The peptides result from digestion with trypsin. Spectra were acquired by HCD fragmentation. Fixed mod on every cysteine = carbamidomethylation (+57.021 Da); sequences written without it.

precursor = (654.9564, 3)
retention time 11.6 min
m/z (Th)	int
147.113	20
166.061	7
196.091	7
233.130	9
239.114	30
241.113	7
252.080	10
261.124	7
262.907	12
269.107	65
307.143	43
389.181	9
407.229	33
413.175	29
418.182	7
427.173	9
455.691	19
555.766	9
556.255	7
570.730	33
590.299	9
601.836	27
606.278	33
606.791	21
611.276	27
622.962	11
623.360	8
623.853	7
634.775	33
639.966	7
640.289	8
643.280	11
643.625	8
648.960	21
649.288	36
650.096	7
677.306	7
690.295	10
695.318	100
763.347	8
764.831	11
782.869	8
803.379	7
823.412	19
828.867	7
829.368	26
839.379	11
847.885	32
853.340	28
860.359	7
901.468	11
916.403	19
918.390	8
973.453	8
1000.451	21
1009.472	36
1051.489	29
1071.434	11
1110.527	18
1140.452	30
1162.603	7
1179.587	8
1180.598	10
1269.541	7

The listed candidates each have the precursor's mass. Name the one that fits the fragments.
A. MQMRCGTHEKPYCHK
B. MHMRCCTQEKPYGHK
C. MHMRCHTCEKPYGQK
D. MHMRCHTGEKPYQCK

Chosen: D (MHMRCHTGEKPYQCK). b and y ions matched: 2 for A, 5 for B, 10 for C and 18 for D.

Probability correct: 0.99
Peak labels: y1+ (147.113) | y2+ (307.143) | y5+ (695.318) | y6+ (823.412) | y8+ (1009.472) | y9+ (1110.527) | y9++ (555.766) | y13++ (847.885) | y14++ (916.403) | y14+++ (611.276) | b2+ (269.107) | b4+ (556.255) | b6+ (853.340) | b6++ (427.173) | b9+ (1140.452) | b9++ (570.730) | b10++ (634.775) | b12++ (764.831) | b13++ (828.867) | y3-NH3+ (418.182) | y13-NH3++ (839.379) | a2+ (241.113) | p-H2O+++ (648.960) | p-NH3+++ (649.288) | internal PY-CO (233.130) | internal HT (239.114) | internal PY (261.124) | internal PYQ (389.181)
Probably co-isolated: KKEGETVEPYK (2+, m/z 654.35): y3+ (407.229) | b8+ (901.468) | y9+ (1051.489) | y10+ (1179.587)